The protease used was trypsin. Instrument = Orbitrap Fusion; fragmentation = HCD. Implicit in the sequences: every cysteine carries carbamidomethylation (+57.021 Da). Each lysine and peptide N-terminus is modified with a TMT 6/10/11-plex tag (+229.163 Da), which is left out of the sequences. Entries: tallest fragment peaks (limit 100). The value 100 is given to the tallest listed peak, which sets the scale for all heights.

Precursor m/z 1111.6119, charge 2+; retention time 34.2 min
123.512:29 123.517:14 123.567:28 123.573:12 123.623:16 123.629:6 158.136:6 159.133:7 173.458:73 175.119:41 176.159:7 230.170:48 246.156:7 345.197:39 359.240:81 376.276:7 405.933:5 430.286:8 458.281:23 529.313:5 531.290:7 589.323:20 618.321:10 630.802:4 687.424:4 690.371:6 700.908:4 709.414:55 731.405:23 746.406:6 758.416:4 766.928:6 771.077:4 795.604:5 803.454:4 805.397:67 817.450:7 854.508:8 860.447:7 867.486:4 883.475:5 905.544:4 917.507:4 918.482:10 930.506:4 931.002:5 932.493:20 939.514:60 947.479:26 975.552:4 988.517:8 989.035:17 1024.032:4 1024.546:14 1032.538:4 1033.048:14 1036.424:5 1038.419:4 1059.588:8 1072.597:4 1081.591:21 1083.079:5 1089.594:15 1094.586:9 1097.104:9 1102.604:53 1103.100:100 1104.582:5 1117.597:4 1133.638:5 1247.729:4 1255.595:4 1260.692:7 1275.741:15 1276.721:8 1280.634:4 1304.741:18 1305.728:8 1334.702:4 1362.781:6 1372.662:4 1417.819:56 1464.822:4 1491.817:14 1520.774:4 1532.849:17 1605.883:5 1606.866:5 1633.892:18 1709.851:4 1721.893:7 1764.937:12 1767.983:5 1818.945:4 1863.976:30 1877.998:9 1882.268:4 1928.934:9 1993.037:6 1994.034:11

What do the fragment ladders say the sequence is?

For precursor m/z 1111.6119 and charge 2+: neutral mass 2221.209 Da.

y series, reading in from the C-terminus, initial value water plus a proton (19.018):
y1 175.119: +156.101 = R
y2 246.156: +71.037 = A
y3 359.240: +113.084 = L/I
y5 531.290: +172.050 = tentatively D + G, order unknown
y6 618.321: +87.031 = S
y7 731.405: +113.084 = L/I
y8 860.447: +129.042 = E
y9 947.479: +87.032 = S
y10 1304.741: +357.262 = K(+229.16)
y11 1417.819: +113.078 = L/I
y12 1532.849: +115.030 = D
y13 1633.892: +101.043 = T
y14 1764.937: +131.045 = M
Subtract the last y ion from the whole peptide (MH+): 457.28 = tentatively D + L/I, or E + V, after taking off the terminal +229.16, order unknown

b ladder (N-terminus first), start = proton (1.007):
b1 345.197: +344.190 = D with the terminal +229.16
b2 458.281: +113.084 = L/I
b3 589.323: +131.042 = M
b4 690.371: +101.048 = T
b5 805.397: +115.026 = D
b6 918.482: +113.085 = L/I
b7 1275.741: +357.259 = K(+229.16)
b8 1362.781: +87.040 = S
b9 1491.817: +129.036 = E
b? 1863.976: +372.159 = a mass that would fit W + W
MH+ less water exceeds the last b ion by 340.23, corresponding to a stretch of undetermined residues

That gives DLMTDLKSELS[gap 172.050]LAR; these steps do not settle the rest. Read L as L or I.

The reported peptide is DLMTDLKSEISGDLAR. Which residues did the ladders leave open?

The gap of 172.050 is GD, calculated 172.048.
Peptide mass: 2221.203 Da (calculated).

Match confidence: 99%
Fragment annotation:
y1 175.119
whole tag 230.170
y2 246.156
b1 345.197
y3 359.240
a2 430.286
b2 458.281
y5 531.290
b3 589.323
y6 618.321
int TDLK 687.424
b4 690.371
y11-NH3^2 700.908
y11^2 709.414
y7 731.405
b9^2 746.406
y12-NH3^2 758.416
y12^2 766.928
b5 805.397
y13^2 817.450
y8 860.447
b6 918.482
y15-H2O^2 930.506
y15-NH3^2 931.002
b13^2 932.493
y15^2 939.514
y9 947.479
b14^2 989.035
b15^2 1024.546
parent-H2O^2 1102.604
parent-NH3^2 1103.100
b7 1275.741
y10 1304.741
b8 1362.781
y11 1417.819
b9 1491.817
y12 1532.849
y13 1633.892
y14 1764.937
b13 1863.976